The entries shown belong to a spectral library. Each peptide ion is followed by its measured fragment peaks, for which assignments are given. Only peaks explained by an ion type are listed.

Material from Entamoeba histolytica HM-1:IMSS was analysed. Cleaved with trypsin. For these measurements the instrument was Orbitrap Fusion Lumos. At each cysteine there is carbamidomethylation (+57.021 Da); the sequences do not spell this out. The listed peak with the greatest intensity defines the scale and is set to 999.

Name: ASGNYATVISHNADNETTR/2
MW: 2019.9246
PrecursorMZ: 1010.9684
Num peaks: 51
159.076 44 b2
175.119 52 y1
259.104 54 internal SGN
330.141 104 b4
377.214 61 y3
422.168 42 internal SGNY
465.210 85 a5
475.194 34 b5-H2O
476.177 86 b5-NH3
493.204 164 b5
547.210 68 b6-NH3
564.240 82 b6
572.753 42 y10++
620.301 310 y5
629.298 41 y11++
647.277 94 b7-H2O
648.259 46 b7-NH3
665.285 60 b7
678.828 48 y12++
701.327 28 b14++
720.341 41 y13-H2O++
735.329 58 y6
746.346 132 b8-H2O
747.335 84 b8-NH3
764.356 77 b8
764.868 96 y14++
806.362 108 y7
846.399 50 y15++
859.431 32 b9-H2O
877.441 34 b9
920.406 278 y8
931.930 57 y17++
975.449 34 y18++
1001.963 119 p-H2O++
1002.461 251 p-NH3++
1040.439 28 y9-NH3
1057.465 349 y9
1126.486 59 y10-H2O
1127.475 76 y10-NH3
1144.496 999 y10
1215.572 34 b12
1240.564 43 y11-NH3
1257.580 784 y11
1286.613 27 b13
1356.650 310 y12
1401.636 60 b14
1440.681 34 y13-NH3
1457.695 429 y13
1511.717 29 y14-NH3
1528.734 292 y14
1691.804 47 y15
Match probability: 0.99

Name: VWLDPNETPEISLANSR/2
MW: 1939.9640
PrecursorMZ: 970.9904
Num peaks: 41
159.092 85 immonium W
175.119 33 y1
212.103 139 internal PN
244.093 28 internal NE
258.160 337 a2
262.150 31 y2
272.175 39 internal WL-CO
286.155 805 b2
300.171 29 internal WL
327.130 34 internal DPN
341.145 179 internal PNE
345.141 26 internal NET
376.194 49 y3
399.239 61 b3
415.198 135 internal WLD
442.193 141 internal PNET
447.231 79 y4
456.173 51 internal DPNE
493.767 24 y9++
514.265 90 b4
560.315 41 y5
647.346 189 y6
705.355 47 y13-H2O++
705.853 74 y13-NH3++
714.359 156 y13++
760.431 97 y7
763.363 25 y14-NH3++
889.475 34 y8
955.448 31 b8
968.518 22 y9-H2O
986.525 936 y9
1087.572 330 y10
1198.606 24 y11-H2O
1216.617 139 y11
1330.658 101 y12
1409.701 38 y13-H2O
1410.694 72 y13-NH3
1427.711 999 y13
1525.720 31 y14-NH3
1542.739 266 y14
1655.823 140 y15
Match probability: 0.99